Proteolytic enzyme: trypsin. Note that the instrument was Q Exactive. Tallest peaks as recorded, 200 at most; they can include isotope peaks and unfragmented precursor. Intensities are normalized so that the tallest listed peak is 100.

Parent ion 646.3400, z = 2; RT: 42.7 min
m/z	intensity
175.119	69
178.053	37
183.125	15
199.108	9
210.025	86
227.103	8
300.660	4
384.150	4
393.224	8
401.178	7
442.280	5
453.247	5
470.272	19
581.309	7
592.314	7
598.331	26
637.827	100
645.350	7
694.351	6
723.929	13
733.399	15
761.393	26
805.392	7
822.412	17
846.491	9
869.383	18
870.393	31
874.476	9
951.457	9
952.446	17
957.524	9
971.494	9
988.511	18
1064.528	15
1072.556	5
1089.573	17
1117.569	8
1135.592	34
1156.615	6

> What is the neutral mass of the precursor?
Taking the proton mass 1.00728 off the m/z and then multiplying by 2 gives 1290.665 Da.

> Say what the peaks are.
175.119 y1 +R, 694.351 y5, 822.412 y6 +Q, 951.457 y7 +E, 1064.528 y8 +I, 470.272 b4, 598.331 b5 +Q, 761.393 b6 +Y, 874.476 b7 +L, 988.511 b8 +N, 1117.569 b9 +E, 401.178 y3-NH3, 805.392 y6-NH3, 453.247 b4-NH3, 581.309 b5-NH3, 971.494 b8-NH3, 442.280 a4, 733.399 a6, 1089.573 a9, 637.827 prec-NH3++

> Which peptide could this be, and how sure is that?
RAIEQYLNER
Conf.: confident

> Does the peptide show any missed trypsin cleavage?
The number of missed sites is 1: after R1.

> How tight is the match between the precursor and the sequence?
The computed m/z is 646.3413; the error is therefore -2.0 ppm.

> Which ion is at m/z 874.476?
At m/z 874.476: b7, corresponding to the first 7 residues (RAIEQYL), charge 1+.

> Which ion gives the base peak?
The ion prec-NH3++ gives the peak at m/z 637.827; it corresponds to the whole peptide after loss of ammonia.